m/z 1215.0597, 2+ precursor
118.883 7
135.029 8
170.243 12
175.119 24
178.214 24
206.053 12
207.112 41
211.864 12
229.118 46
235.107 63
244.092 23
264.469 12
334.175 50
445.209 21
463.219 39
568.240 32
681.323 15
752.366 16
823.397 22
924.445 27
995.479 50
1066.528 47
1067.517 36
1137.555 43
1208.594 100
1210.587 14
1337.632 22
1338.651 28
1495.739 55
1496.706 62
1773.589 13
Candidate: SFVEVNEEGTEAAAATAAIMMMR [0.99]
Modifications: none; Theoretical neutral mass: 2428.1073 Da; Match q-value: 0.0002; Precursor neutral mass: 2428.105 Da
Ions assigned: 175.119: y1, 207.112: a2, 229.118: internal-VE, 235.107: b2, 244.092: internal-NE, 334.175: b3, 445.209: b4-H2O, 463.219: b4, 568.240: y4, 681.323: y5, 752.366: y6, 823.397: y7, 924.445: y8, 995.479: y9, 1066.528: y10, 1137.555: y11, 1208.594: y12, 1337.632: y13

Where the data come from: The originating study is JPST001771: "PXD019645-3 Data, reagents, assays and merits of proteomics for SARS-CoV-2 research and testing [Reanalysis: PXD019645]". Conditions of this sample: material: cells. Proteins were proteolysed with trypsin. The instrument in this experiment was Orbitrap Fusion Lumos.